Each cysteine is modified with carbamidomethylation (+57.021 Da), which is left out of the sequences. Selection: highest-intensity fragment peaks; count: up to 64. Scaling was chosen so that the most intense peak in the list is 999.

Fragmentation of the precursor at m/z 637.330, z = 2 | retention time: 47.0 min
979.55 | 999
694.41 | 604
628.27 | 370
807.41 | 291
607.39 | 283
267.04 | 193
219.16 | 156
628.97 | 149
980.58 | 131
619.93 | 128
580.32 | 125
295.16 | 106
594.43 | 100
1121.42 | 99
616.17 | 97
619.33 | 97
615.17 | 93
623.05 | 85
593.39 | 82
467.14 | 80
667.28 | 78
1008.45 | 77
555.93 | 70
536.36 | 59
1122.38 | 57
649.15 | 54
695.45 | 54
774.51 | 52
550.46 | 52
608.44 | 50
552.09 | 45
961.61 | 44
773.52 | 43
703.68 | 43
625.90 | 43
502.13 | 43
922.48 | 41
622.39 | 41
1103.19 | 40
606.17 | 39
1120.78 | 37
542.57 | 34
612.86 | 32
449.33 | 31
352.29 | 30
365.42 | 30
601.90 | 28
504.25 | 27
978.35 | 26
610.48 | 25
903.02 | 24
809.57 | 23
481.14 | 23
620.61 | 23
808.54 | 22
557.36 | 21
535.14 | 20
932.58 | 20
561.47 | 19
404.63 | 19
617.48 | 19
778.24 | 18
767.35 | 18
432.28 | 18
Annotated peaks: 365.42 is y3; 550.46 is y5; 607.39 is y6; 694.41 is y7; 807.41 is y8; 922.48 is y9; 979.55 is y10; 555.93 is y11++; 295.16 is b2; 467.14 is b4; 580.32 is b5; 667.28 is b6; 1008.45 is b10; 1121.42 is b11; 961.61 is y10-H2O; 267.04 is a2; 628.27 is p-H2O++; 608.44 is y6 13C; 695.45 is y7 13C; 808.54 is y8 13C; 980.58 is y10 13C; 1122.38 is b11 13C
Match: YMGDLSGGQVLK(+6)
Assignment confidence: 0.99
PTMs: a heavy SILAC label on K12; Molecular formula: C49[13C]6H90N14O18S; Calculated monoisotopic mass: 1272.6480 Da; Matched intensity: 66%; Cleavages seen: 10 of 11; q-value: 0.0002; Organism: Mus musculus; Measured neutral mass: 1272.645 Da

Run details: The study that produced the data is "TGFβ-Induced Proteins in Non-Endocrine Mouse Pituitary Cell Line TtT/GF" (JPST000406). Sample species: Mus musculus. The sample: strain: TtT/GF; material: cultured cells; silac mix: vehicle (light) and TGFβ (heavy); fraction: fraction 10. Protease for the digest: trypsin. Acquired on LTQ Orbitrap. Fragment m/z values are accurate only to about 0.5.